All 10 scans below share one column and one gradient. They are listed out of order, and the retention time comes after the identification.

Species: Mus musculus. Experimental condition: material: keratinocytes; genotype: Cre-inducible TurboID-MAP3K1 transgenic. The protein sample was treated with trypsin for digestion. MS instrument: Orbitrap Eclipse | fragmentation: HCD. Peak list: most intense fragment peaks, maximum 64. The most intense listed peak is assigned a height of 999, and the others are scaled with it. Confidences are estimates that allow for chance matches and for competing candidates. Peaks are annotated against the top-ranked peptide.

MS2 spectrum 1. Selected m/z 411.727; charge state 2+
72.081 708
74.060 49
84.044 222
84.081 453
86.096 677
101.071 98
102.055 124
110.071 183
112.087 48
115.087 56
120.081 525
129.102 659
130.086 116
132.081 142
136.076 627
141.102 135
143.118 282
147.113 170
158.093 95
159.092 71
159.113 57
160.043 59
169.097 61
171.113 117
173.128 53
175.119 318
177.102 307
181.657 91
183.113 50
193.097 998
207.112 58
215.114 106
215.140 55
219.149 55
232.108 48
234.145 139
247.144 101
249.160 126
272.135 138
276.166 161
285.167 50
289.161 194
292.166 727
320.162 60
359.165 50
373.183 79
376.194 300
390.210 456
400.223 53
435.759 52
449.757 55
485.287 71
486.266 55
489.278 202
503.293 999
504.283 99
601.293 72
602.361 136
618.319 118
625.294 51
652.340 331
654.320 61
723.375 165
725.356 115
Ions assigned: y1 +R (175.12), y3 +GG (289.16), y4 +S (376.19), y5 +L (489.28), y6 +Y (652.34), y7 +A (723.38), b2 +VA (171.11), y1-17 (158.09), y2-17 (215.11), y3-17 (272.14), y4-17 (359.17), a2 (143.12), immonium V (72.08), immonium L/I (86.10), immonium R-17 (112.09), immonium Y (136.08)
Peptide call: VAYLSGGR (confidence 0.99)
tR = 23.5 min

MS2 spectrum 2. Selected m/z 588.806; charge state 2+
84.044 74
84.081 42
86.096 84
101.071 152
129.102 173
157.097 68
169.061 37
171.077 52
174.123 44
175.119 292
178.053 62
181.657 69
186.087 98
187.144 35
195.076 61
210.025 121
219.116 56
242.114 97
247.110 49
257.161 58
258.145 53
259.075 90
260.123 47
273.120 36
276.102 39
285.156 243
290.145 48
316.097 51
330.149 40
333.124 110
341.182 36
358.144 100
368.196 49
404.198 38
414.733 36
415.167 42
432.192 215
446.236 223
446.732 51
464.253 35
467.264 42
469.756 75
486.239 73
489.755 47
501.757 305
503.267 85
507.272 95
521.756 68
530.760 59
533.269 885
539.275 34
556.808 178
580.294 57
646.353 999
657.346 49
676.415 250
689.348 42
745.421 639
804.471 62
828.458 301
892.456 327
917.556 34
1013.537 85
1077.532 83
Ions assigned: y1 +R (175.12), y2 +D (290.15), y4 +GV (446.24), y5 +S (533.27), y6 +I (646.35), y7 +V (745.42), y8 +M[Oxidation] (892.46), y8^2 (446.73), y10 +GQ (1077.53), y10^2 (539.28), b2 +VG (157.10), b3 +Q (285.16), b4 +M[Oxidation] (432.19), y2-17 (273.12), y8-64 (828.46), y8-64^2 (414.73), y9-18^2 (501.76), y10-64 (1013.54), y10-64^2 (507.27), y10-17^2 (530.76), b4-64 (368.20), b4-17 (415.17), b5-64 (467.26), a2 (129.10), a3 (257.16), a4 (404.20), precursor-64^2 (556.81), precursor-17^2 (580.29), internal-GQ (186.09), internal-M[Oxidation]V-28 (219.12), internal-M[Oxidation]V (247.11), internal-ISG (258.15), internal-QM[Oxidation] (276.10), internal-GQM[Oxidation] (333.12), immonium Q-17 (84.04), immonium L/I (86.10), immonium Q (101.07)
Peptide call: VGQM[Oxidation]VISGVDR (confidence 0.99)
tR = 26.4 min

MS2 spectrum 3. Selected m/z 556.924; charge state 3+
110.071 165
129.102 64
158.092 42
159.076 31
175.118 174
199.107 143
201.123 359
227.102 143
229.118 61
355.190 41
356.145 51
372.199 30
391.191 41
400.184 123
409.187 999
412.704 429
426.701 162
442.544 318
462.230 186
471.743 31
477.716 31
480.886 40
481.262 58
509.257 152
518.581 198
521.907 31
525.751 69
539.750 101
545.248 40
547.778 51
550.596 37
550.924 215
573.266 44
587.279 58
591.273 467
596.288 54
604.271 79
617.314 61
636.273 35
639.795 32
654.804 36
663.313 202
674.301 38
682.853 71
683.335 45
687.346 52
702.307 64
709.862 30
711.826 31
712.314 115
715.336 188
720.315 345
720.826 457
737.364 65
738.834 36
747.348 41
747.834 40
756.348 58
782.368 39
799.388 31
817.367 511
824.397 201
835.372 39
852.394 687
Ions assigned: y1 +R (175.12), y3 +SE (391.19), y4 +A (462.23), y5 +E (591.27), y6 +E (720.32), y7 +P (817.37), y7^2 (409.19), y8^2 +H (477.72), y11^2 +SRQ (663.31), y11^3 (442.54), y12^2 +D (720.83), y12^3 (480.89), y13^3 +L (518.58), b2 +DL (229.12), b5 +DSR (587.28), b6 +Q (715.34), b7 +H (852.39), b7^2 (426.70), b9^2 +PE (539.75), b10^2 +E (604.27), b11^2 +A (639.80), y1-17 (158.09), y5-18 (573.27), y6-18 (702.31), y7-18^2 (400.18), y11-17^2 (654.80), y12-18^2 (711.83), y12-17^2 (712.31), b7-17 (835.37), b12-18^2 (674.30), a2 (201.12), a6 (687.35), a7 (824.40), precursor-18^3 (550.92), internal-AS (159.08), internal-PE-28 (199.11), internal-PE (227.10), internal-PEE (356.15), internal-SRQ (372.20), internal-SRQH (509.26), immonium H (110.07)
Peptide call: DLDSRQHPEEASER (confidence 0.99)
tR = 19.2 min

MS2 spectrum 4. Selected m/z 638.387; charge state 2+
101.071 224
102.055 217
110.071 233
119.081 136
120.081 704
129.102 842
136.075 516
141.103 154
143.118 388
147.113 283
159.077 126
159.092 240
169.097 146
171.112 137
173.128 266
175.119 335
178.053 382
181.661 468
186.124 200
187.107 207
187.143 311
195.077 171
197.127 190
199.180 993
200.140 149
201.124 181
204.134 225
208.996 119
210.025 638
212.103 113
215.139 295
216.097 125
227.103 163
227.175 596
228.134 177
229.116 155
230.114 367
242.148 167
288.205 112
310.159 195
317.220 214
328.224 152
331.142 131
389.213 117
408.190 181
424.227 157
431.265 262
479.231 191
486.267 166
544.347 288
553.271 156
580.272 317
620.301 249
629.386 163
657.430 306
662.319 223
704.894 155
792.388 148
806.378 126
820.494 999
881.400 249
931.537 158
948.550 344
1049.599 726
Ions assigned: y1 +K (147.11), y2 +G (204.13), y3 +L (317.22), y4 +N (431.27), y5 +L (544.35), y6 +I (657.43), y7 +Y (820.49), y8 +Q (948.55), y9 +T (1049.60), b2 +LL (227.18), b3 +T (328.22), y1-18 (129.10), y2-18 (186.12), y2-17 (187.11), y8-17 (931.54), a2 (199.18), precursor-18^2 (629.39), immonium Q (101.07), immonium Y (136.08)
Peptide call: LLTQYILNLGK (confidence 0.99)
tR = 54.2 min

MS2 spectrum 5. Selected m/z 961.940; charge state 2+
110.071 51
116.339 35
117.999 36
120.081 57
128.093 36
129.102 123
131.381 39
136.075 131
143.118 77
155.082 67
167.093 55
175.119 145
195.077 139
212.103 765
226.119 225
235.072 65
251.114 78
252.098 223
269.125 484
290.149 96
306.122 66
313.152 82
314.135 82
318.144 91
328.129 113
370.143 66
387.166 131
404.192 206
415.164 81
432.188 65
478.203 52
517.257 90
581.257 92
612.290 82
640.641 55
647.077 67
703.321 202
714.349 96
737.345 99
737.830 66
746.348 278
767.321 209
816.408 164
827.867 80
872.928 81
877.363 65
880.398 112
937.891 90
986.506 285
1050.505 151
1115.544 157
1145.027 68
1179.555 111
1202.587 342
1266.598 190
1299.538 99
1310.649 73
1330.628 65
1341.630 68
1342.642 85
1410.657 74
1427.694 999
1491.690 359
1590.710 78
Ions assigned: y1 +R (175.12), y4 +C[Carbamidomethyl]M[Oxidation]V (581.26), y6 +GE (767.32), y7 +L (880.40), y9 +GL (1050.51), y10 +E (1179.56), y11 +S (1266.60), y13 +PQ (1491.69), y13^2 (746.35), y14^2 +Y (827.87), b2 +NP (212.10), b3 +G (269.13), b4 +Y (432.19), b13 (1342.64), y3-17 (404.19), y4-64 (517.26), y6-64 (703.32), y7-64 (816.41), y9-64 (986.51), y10-64 (1115.54), y11-64 (1202.59), y13-64 (1427.69), y13-64^2 (714.35), y13-18^2 (737.35), y13-17^2 (737.83), b2-17 (195.08), b3-18 (251.11), b3-17 (252.10), b4-17 (415.16), internal-PG (155.08), internal-PQ (226.12), internal-PQS (313.15), internal-PGY (318.14), immonium Y (136.08)
Peptide call: NPGYPQSEGLLGEC[Carbamidomethyl]M[Oxidation]VR (confidence 0.99)
tR = 37.8 min

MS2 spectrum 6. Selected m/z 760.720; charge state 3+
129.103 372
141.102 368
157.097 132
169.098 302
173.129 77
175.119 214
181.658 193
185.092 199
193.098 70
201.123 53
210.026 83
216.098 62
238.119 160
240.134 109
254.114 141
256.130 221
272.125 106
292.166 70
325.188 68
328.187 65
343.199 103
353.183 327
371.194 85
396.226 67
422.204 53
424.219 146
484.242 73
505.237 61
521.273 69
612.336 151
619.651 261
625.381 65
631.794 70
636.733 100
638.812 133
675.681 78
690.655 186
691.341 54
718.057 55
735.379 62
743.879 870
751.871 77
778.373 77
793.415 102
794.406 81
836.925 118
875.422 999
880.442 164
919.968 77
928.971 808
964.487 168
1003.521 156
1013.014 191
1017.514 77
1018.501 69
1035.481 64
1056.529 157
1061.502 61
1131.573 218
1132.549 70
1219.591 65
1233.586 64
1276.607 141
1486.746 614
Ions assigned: y1 +R (175.12), y4 +SQD (505.24), y6 +SV (691.34), y7 +S (778.37), y8 +P (875.42), y9 +K (1003.52), y10 +E (1132.55), y11 +S (1219.59), y12 +G (1276.61), y12^2 (638.81), y14 +PL (1486.75), y14^2 (743.88), y15^2 +V (793.42), y16^2 +S (836.93), y17^2 +S (880.44), y18^2 +P (928.97), y19^2 +A (964.49), y20^2 +P (1013.01), y20^3 (675.68), y21^2 +S (1056.53), b2 +AP (169.10), b3 +S (256.13), b4 +P (353.18), b5 +A (424.22), b6 +P (521.27), b9 +SSV (794.41), y18-18^2 (919.97), b3-18 (238.12), a2 (141.10), a4 (325.19), a5 (396.23), internal-PS-28 (157.10), internal-PS (185.09), internal-SQ (216.10), internal-PSS-18 (254.11), internal-PSS (272.13), internal-PSSV (371.19), internal-PLGSE (484.24), internal-PLGSEK (612.34)
Peptide call: APSPAPSSVPLGSEKPSSVSQDR (confidence 0.99)
tR = 29.1 min

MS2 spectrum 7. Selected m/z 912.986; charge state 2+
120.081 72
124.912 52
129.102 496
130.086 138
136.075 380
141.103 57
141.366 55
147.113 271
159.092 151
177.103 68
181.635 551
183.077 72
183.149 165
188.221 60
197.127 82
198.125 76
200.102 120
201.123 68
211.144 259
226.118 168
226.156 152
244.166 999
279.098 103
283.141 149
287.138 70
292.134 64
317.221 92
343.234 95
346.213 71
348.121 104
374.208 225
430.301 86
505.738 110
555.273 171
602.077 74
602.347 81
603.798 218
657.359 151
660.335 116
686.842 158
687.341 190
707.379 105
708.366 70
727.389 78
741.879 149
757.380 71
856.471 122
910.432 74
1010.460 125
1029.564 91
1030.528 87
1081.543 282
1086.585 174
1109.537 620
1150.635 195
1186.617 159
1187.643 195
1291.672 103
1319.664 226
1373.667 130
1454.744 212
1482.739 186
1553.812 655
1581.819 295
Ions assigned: y1 +K (147.11), y2 +P (244.17), y3 +V (343.23), b8 (1010.46), b8^2 (505.74), b9 +V (1109.54), b9^2 (555.27), b10^2 +P (603.80), b11 +L (1319.66), b11^2 (660.34), b12 +Y (1482.74), b12^2 (741.88), b13 +V (1581.82), y1-18 (129.10), y1-17 (130.09), y2-18 (226.16), a9 (1081.54), a11 (1291.67), a12 (1454.74), a13 (1553.81), internal-PLY (374.21), internal-PREPQV (707.38), immonium Y (136.08), immonium W (159.09)
Peptide call: SEWPREPQVPLYVPK (confidence 0.99)
tR = 44.2 min

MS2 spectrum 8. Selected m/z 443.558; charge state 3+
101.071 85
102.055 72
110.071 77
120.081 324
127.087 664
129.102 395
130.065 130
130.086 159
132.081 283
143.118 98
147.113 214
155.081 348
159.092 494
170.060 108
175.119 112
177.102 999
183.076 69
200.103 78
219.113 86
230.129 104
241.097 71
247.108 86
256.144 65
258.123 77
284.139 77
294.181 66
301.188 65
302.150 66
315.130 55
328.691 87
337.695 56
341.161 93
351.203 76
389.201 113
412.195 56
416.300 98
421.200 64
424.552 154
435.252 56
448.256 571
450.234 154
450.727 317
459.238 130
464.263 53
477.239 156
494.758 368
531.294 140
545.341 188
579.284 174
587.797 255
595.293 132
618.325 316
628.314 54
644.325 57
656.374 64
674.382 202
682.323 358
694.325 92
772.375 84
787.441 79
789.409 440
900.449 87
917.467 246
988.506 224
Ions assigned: y1 +K (147.11), y3 +RL (416.30), y4 +E (545.34), y5 +E (674.38), y5^2 (337.70), y6 +D (789.41), y7 +Q (917.47), y7^2 (459.24), y8 +A (988.51), y8^2 (494.76), y9^2 +W (587.80), y10^3 +P (424.55), b2 +GP (155.08), b3 +W (341.16), b4 +A (412.20), y1-18 (129.10), y1-17 (130.09), y5-18 (656.37), y5-18^2 (328.69), y7-17 (900.45), y7-18^2 (450.23), y7-17^2 (450.73), y9-17^2 (579.28), a2 (127.09), internal-AQ (200.10), internal-WA-28 (230.13), internal-PW-28 (256.14), internal-WA (258.12), internal-PW (284.14), internal-AQD (315.13), immonium Q (101.07), immonium E (102.06), immonium W (159.09)
Peptide call: GPWAQDEERLK (confidence 0.99)
tR = 27.6 min

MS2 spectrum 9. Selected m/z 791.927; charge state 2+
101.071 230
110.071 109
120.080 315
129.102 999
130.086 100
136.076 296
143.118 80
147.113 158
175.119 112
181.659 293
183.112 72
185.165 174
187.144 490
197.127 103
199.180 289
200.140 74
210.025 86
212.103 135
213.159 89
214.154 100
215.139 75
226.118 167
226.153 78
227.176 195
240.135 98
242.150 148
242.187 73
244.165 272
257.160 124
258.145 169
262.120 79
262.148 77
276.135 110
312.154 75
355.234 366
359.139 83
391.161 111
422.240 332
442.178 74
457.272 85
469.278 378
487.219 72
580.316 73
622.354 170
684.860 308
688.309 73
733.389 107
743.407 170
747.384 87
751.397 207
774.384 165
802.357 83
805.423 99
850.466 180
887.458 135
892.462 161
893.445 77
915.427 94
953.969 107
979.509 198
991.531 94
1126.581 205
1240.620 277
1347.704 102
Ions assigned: y1 +K (147.11), y3 +FQ (422.24), y5 +SL (622.35), y6 +E (751.40), y7 +V (850.47), y8 +E (979.51), y9 +F (1126.58), y10 +N (1240.62), y11^2 +K (684.86), b2 +TL (215.14), b4 +KN (457.27), b6 +FE (733.39), y1-18 (129.10), y1-17 (130.09), y2-18 (257.16), y2-17 (258.15), b2-18 (197.13), a2 (187.14), internal-NFE (391.16), immonium Q (101.07), immonium F (120.08)
Peptide call: TLKNFEVESLFQK (confidence 0.99)
Probably mixed in: LLQLPNM[Oxidation]TVENIVSAHQPQPK (3+, m/z 791.76): b2 (227.18), y2 (244.17), b3 (355.23), y4 (469.28), y8 (892.46), y9 (991.53), y12 (1347.70)
tR = 46.9 min

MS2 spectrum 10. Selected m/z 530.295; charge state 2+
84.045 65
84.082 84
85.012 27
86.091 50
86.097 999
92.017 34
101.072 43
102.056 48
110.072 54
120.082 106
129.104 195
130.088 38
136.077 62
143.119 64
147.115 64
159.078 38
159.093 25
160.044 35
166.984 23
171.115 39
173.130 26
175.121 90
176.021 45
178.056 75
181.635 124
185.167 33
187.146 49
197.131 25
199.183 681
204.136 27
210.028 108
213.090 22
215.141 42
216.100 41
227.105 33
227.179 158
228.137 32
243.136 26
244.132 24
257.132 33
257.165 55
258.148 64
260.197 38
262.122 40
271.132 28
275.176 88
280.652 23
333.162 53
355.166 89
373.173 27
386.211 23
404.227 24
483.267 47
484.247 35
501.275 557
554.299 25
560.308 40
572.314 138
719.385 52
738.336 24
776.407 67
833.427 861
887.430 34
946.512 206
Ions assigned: y1 +K (147.12), y2 +Q (275.18), y4 +PE (501.28), y5 +A (572.31), y6 +F (719.39), y7 +G (776.41), y8 +G (833.43), y9 +L (946.51), b2 +IL (227.18), y1-18 (129.10), y1-17 (130.09), y2-18 (257.17), y2-17 (258.15), y3-18 (386.21), y4-18 (483.27), y4-17 (484.25), y5-18 (554.30), a2 (199.18), internal-LG-28 (143.12), internal-LG (171.12), internal-PE (227.11), internal-LGG (228.14), internal-GGF (262.12), internal-GGFA (333.16), internal-PEQ (355.17), immonium E-18 (84.05), immonium K-17 (84.08), immonium L/I (86.10), immonium Q (101.07), immonium E (102.06), immonium F (120.08)
Peptide call: ILGGFAPEQK (confidence 0.99)
tR = 33.3 min